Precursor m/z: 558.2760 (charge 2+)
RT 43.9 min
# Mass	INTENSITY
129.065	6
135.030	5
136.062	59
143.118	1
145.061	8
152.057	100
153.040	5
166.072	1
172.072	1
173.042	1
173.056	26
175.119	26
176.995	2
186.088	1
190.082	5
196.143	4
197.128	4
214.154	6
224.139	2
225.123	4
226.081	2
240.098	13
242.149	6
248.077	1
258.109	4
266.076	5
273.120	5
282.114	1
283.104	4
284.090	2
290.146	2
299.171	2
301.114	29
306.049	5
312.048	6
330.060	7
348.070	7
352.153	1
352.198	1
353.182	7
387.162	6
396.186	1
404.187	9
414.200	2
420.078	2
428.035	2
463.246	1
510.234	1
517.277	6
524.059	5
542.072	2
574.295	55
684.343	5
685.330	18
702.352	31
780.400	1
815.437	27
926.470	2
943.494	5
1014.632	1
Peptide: [Carbamyl]-EQLQGLNDR [very likely]
PTMs: carbamylation on the N-terminus
Chemical formula: C44H74N16O18
Error: +0.7 ppm
Cleavages seen: 8 of 8
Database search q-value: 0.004
Precursor neutral mass: 1114.537 Da
Residues the ladder does not order: none
Interpreted peaks: 175.119 -> y1 +R; 290.146 -> y2 +D; 404.187 -> y3 +N; 517.277 -> y4 +L; 574.295 -> y5 +G; 702.352 -> y6 +Q; 815.437 -> y7 +L; 943.494 -> y8 +Q; 173.056 -> b1 +[Carbamyl]-E; 301.114 -> b2 +Q; 414.200 -> b3 +L; 387.162 -> y3-17; 684.343 -> y6-18; 685.330 -> y6-17; 926.470 -> y8-17; 463.246 -> y8-18^2; 283.104 -> b2-18; 284.090 -> b2-17; 396.186 -> b3-18; 145.061 -> a1; 273.120 -> a2; 186.088 -> int(QG); 214.154 -> int(QL-28); 242.149 -> int(QL); 299.171 -> int(LQG)

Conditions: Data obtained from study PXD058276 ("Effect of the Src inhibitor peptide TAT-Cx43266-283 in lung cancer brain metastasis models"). Species: Mus musculus. Experimental condition: extract: phosphopeptides (titanium dioxide enrichment). Enzymatic digestion was performed using trypsin. MS/MS acquired on Q Exactive.